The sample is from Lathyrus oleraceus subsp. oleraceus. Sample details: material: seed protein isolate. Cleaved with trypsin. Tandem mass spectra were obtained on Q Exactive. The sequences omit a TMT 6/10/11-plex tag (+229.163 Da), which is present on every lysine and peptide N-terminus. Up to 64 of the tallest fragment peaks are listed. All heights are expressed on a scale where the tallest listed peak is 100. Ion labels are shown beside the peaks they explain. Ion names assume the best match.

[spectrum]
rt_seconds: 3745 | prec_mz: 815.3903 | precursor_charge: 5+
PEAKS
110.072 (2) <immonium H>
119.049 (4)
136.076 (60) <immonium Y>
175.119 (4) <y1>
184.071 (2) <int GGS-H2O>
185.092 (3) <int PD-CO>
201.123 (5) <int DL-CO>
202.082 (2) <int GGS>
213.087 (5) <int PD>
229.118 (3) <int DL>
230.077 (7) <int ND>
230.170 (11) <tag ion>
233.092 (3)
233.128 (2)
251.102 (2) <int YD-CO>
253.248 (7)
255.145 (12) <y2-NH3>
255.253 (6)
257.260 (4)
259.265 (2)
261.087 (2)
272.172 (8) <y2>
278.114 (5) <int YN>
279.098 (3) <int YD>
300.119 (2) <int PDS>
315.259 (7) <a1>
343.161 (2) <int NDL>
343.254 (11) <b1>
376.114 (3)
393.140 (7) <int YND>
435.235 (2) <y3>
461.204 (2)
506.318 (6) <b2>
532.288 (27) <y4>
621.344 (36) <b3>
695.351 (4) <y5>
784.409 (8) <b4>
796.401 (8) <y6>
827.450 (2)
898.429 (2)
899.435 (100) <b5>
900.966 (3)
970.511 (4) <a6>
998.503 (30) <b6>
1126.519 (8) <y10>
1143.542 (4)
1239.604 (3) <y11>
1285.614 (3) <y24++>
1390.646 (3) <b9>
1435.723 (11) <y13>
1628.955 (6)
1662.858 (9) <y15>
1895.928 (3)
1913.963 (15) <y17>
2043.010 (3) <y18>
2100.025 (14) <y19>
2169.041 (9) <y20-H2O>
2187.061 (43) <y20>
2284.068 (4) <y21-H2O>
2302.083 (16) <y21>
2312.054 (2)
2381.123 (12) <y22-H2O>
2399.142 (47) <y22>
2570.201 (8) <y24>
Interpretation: IYDYDVYNDLGNPDSGENHARPVLGGSETYPYPR
Chance of being right: 0.99
Mods: only the fixed ones; Theoretical neutral mass: 4071.9078 Da; Mass error: +1.8 ppm; Explained intensity: 91%; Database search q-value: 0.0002; Measured neutral mass: 4071.915 Da; Order not fixed by the main ion series: Y7-D9, G11-N12, N18-H19, A20-R21, P22-V23, G25-E28